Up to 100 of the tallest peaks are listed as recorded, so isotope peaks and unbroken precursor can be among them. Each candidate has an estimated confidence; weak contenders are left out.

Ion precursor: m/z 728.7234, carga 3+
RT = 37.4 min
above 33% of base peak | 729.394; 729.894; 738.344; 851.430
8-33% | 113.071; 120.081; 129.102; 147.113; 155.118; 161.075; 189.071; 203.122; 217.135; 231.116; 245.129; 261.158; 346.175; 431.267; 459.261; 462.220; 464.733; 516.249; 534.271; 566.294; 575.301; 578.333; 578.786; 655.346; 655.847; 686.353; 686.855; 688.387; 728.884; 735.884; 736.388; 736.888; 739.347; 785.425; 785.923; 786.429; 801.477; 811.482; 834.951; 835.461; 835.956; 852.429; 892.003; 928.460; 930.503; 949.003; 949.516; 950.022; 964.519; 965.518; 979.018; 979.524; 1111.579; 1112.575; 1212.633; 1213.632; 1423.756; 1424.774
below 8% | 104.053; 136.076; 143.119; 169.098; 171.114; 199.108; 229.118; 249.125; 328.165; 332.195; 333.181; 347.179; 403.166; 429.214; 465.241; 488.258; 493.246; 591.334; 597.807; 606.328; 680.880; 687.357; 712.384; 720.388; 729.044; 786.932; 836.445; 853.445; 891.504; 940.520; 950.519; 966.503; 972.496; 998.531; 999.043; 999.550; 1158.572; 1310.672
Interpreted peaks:
mz,ion
104.053,M immonium
129.102,y1-H2O
147.113,y1
161.075,a2
189.071,b2
261.158,y2
332.195,y3
403.166,b4
431.267,y4
488.258,a5
516.249,b5
597.807,b12-H2O++
686.353,y14++
686.855,y14++ isotope
687.357,y14++ 2nd isotope
735.884,y15++
736.388,y15++ isotope
736.888,y15++ 2nd isotope
785.425,y16++
785.923,y16++ isotope
786.429,y16++ 2nd isotope
786.932,y16++ 3rd isotope
834.951,y17++
891.504,y18++
892.003,y18++ isotope
949.003,y19++
972.496,y10
998.531,y20++
1111.579,y11-NH3
1112.575,y11-NH3 isotope
1212.633,b12
1213.632,b12 isotope
Best hit: GMVDLVVVGADRIAANGDVANK
Reliability: high, 99%
Mods: none; Chemical formula: C92H158N28O31S; Calculated mass: 2183.1369 Da; Mass error: +5.3 ppm; Intensity explained: 28%; Backbone bonds with an ion: 12 of 21; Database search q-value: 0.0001; Protein: Methylthioribose-1-phosphate isomerase (mtnA, A0A1M6EJI4); Position in protein: 225-246; Residues whose order the peaks leave open: G1-M2, G9-R12, I13-D18

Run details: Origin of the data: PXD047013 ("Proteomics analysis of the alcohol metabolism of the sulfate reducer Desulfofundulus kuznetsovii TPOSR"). The analysed material came from Desulfofundulus sp. TPOSR. Sample conditions: strain: TPOSR (DSM 110707); genome: GCF_011393055.1; material: cells; treatment: lactate (20 mM) as electron donor; time: mid-exponential phase. Digestion: trypsin. Run on Orbitrap Exploris 480, fragmented with HCD.